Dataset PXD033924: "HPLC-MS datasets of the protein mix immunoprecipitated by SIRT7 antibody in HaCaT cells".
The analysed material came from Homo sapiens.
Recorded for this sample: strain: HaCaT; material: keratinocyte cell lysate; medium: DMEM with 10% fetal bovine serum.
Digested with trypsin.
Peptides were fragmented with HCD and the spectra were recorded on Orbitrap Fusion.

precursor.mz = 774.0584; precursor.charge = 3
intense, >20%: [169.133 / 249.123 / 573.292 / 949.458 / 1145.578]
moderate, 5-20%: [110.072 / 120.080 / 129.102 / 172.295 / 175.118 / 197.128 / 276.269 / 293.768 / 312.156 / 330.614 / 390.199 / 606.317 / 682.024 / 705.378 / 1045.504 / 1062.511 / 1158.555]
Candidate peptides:
1. EFLAKEESQIPVDEVFFHR (probable)
Formula: C107H158N26O32 | Precursor mass error: -0.1 ppm | Explained intensity: 89% | Cleavages seen: 8 of 18 | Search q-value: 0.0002 | Measured neutral mass: 2319.153 Da | Order not shown by the fragments: E1-F2, A4-Q9, P11-V12, D13-E14, F16-H18
Matched peaks: 175.12 = y1, 606.32 = y4, 705.38 = y5, 949.46 = y7, 1145.58 = y9, 573.29 = y9++, 682.02 = y17+++, 390.20 = b3, 1062.51 = b9, 1045.50 = b9-NH3, 1158.56 = b10-NH3, 249.12 = a2, 169.13 = internal-PV-CO, 197.13 = internal-PV, 312.16 = internal-PVD, 110.07 = imm. H, 120.08 = imm. F